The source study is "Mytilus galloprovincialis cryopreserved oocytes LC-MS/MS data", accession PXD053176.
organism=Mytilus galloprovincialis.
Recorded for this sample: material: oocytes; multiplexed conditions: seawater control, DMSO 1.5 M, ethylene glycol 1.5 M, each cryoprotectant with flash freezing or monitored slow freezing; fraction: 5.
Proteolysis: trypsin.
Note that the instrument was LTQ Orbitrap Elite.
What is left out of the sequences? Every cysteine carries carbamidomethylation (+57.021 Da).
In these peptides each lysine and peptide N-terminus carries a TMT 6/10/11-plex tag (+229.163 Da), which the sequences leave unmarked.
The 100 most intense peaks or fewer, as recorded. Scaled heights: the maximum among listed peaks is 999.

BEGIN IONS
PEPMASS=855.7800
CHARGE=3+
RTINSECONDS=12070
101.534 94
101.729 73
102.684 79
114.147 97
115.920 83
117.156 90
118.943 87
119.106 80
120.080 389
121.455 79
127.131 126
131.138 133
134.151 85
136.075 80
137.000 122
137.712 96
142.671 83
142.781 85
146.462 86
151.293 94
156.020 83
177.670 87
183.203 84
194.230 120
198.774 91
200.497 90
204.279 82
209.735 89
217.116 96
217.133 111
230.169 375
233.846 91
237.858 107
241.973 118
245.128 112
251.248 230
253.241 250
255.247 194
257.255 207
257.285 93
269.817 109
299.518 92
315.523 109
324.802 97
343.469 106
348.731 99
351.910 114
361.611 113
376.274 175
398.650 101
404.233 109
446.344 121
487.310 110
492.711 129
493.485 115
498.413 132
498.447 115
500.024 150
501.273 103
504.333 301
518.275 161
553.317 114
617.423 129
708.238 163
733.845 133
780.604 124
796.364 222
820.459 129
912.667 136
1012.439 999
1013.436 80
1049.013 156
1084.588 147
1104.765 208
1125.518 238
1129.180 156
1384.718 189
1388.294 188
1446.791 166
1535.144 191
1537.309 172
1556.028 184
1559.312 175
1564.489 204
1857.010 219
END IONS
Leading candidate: SSNYDTDLFVPFFDAIQK, fairly confident
Modified residues: only the fixed ones; Chemical formula: C114[13C]8H179N23[15N]2O35; Theoretical neutral mass: 2564.3205 Da; Precursor mass error: -0.9 ppm; Explained intensity: 28%; Bond coverage: 7 of 17; From protein: Alanine--tRNA ligase (MGAL_10B044432, A0A8B6C9A5); Location: 254-271; Precursor neutral mass: 2564.318 Da
Marked peaks:
1012.439: b7
120.080: immonium F
230.169: intact tag
504.333: y2
1125.518: b8
796.364: b5
376.274: y1
518.275: b3
131.138: tag reporter
127.131: tag reporter
487.310: y2-17
404.233: b2
136.075: immonium Y
1013.436: b7 M+1